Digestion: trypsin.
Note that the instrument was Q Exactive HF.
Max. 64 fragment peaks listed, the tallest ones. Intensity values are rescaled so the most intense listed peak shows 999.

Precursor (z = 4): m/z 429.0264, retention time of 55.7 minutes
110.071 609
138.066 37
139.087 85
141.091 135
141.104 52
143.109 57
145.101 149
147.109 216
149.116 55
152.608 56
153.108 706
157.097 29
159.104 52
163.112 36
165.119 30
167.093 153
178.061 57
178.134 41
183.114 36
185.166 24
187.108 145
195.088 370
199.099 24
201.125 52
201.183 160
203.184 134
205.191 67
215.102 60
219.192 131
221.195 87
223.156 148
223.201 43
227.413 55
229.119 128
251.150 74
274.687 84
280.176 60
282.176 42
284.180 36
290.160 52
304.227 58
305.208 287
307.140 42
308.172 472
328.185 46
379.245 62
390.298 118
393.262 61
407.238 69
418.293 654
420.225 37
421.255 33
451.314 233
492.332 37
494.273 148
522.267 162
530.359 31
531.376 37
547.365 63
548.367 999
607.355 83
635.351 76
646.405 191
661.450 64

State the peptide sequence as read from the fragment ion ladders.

Precursor: m/z 429.0264; charge: 4+; neutral mass: 1712.076 Da.

y series, read from the C-terminus, starting from water plus a proton (19.018):
y1 451.314: +432.296 = K(+304.21)
y2 548.367: +97.053 = P
y3 661.450: +113.083 = L/I
Gap from the last y ion to MH+: 1051.63 = a gap of unknown composition

b fragments, read from the N-terminus, starting with one proton (1.007):
b1 418.293: +417.286 = L/I with the terminal +304.21
b2 531.376: +113.083 = L/I
b3 646.405: +115.029 = D

Between the cleavages of b 646.405 and y 661.450, by the precursor mass: 406.24 = a gap of unknown composition

Sequence with mass gaps: (+304.21)-LLD[406.24 Da]LPK(+304.21). L is written for L/I.

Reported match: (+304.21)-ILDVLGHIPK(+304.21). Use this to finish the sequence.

VLGH accounts for the 406.24 gap (calc. 406.233).
Total: 1712.081 Da calculated, 1712.076 Da from the precursor.

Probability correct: 0.99
Annotated peaks: y2 at 548.367, b1 at 418.293, H immonium at 110.071, int LGH at 308.172, whole tag at 305.208, y1 at 451.314, b3 at 646.405, a1 at 390.298, y2 2+ at 274.687, int VLGH at 407.238, y3 at 661.450, int LDV at 328.185, b2 at 531.376, int LGHI at 421.255, y2-H2O at 530.359